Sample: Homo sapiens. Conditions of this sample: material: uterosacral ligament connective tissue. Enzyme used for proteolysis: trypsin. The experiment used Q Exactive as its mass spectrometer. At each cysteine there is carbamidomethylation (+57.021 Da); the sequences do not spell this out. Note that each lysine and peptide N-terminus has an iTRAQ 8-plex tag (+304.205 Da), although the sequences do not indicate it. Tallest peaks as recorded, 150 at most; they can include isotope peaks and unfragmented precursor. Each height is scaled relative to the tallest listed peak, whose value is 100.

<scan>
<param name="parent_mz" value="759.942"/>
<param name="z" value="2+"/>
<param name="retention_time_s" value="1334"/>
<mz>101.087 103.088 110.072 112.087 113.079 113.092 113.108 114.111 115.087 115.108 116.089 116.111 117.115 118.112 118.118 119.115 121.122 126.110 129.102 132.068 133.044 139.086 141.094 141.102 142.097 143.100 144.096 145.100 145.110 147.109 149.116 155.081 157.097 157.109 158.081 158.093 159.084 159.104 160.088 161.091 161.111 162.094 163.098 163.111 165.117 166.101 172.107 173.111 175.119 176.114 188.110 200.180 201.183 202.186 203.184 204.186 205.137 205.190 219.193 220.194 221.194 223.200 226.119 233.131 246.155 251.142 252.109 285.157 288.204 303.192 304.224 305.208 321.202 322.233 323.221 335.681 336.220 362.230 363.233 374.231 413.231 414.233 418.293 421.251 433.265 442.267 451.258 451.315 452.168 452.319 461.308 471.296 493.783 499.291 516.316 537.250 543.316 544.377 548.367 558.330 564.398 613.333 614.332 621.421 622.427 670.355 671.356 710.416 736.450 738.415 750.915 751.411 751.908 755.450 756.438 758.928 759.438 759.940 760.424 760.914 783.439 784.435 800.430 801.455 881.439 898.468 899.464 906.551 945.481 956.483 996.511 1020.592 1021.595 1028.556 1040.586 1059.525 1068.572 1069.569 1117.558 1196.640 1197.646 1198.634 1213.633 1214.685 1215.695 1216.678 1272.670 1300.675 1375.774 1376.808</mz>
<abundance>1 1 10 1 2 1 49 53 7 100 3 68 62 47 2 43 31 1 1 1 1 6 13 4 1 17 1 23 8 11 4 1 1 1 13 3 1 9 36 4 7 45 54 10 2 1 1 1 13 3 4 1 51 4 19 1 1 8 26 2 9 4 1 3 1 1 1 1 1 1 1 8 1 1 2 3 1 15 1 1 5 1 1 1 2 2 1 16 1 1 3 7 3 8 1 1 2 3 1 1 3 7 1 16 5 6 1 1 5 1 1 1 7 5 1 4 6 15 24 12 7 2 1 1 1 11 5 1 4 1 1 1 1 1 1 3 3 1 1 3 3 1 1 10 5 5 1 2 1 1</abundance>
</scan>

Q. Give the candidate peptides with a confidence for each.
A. GHNGLDGLK (confidence 99%)

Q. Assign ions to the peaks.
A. imm H (110.07), tag reporter (113.11), tag reporter (114.11), tag reporter (115.11), tag reporter (116.11), tag reporter (117.12), tag reporter (118.11), tag reporter (118.12), tag reporter (119.12), tag reporter (121.12), b4++ (335.68), b1 (362.23), b1 iso1 (363.23), y1 (451.32), y1 iso1 (452.32), a2 (471.30), b2 (499.29), y2 (564.40), b3 (613.33), b3 iso1 (614.33), y3 (621.42), y3 iso1 (622.43), b4 (670.36), b4 iso1 (671.36), y4 (736.45), precursor++ (759.94), b5 (783.44), b6-NH3 (881.44), b6 (898.47), b6 iso1 (899.46), y6 (906.55), y7 (1020.59), y7 iso1 (1021.60), b8 (1068.57), b8 iso1 (1069.57)

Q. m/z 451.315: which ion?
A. m/z 451.315 is due to y1, that is, the last residue (K), charge 1+.

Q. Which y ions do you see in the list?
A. y1, y2, y3, y4, y6 and y7.

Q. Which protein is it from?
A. Collagen alpha-2(I) chain (COL1A2, P08123), residues 181 to 189.